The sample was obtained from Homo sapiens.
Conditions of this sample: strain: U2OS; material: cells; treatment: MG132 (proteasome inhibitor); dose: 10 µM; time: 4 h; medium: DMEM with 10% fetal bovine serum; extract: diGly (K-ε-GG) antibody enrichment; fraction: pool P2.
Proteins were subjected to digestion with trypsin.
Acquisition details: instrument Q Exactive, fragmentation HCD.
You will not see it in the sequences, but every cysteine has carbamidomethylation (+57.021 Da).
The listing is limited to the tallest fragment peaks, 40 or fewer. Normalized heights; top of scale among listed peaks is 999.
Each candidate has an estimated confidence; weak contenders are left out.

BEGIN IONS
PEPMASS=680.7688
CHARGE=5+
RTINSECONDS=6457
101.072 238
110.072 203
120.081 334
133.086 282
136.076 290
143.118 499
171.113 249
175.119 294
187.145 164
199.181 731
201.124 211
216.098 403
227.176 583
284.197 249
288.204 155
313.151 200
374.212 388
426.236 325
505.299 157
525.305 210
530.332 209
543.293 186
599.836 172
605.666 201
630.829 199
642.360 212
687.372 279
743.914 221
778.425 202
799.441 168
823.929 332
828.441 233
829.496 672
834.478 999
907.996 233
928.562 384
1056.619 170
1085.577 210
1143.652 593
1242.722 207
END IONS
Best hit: GLLIQDAHFHQLLCLLNSQIASVWHGTLSK (0.90)
Modifications: only the fixed ones | Chemical formula: C154H243N43O42S | Monoisotopic mass: 3398.7922 Da | Backbone bonds with an ion: 11 of 29 | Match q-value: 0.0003 | Species: Homo sapiens | Residues whose order the peaks leave open: G1-L2, I4-Q11, L15-Q19, A21-V23, G26-K30
Matched peaks: a2 (143.118), F immonium (120.081), b14 2+ (823.929), b12 2+ (687.372), b3 (284.197), b2 (171.113), Q immonium (101.072), y7 (828.441), b13 2+ (743.914), y6 (642.360), y10 (1085.577), H immonium (110.072), b11 2+ (630.829), y10 2+ (543.293), y11 2+ (599.836), y5 (505.299)